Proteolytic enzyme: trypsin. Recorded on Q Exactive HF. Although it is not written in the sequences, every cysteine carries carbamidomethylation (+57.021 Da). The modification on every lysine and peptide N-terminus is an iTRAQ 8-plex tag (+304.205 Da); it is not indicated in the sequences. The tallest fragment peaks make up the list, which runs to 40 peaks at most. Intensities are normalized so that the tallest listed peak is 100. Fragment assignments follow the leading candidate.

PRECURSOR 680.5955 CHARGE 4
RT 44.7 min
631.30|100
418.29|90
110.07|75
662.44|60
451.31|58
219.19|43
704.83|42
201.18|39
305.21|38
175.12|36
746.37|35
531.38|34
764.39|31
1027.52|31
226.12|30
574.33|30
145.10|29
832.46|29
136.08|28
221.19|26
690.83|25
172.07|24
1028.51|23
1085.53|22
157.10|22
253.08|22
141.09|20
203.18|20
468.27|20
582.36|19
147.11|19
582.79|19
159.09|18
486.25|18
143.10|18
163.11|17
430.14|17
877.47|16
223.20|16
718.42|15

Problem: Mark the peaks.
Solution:
| m/z | ion |
|---|---|
| 175.12 | y1 |
| 574.33 | y6 |
| 746.37 | y8 |
| 486.25 | y10++ |
| 1028.51 | y11 |
| 1085.53 | y12 |
| 468.27 | b1 |
| 718.42 | b3 |
| 832.46 | b4 |
| 631.30 | b8++ |
| 704.83 | b9++ |
| 430.14 | internal-PCGD |
| 110.07 | imm. H |
| 136.08 | imm. Y |

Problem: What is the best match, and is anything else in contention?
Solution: YHINPCGDFIIGGPQGDAGLTGR, near certain

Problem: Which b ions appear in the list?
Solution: b1, b3, b4, b8 and b9.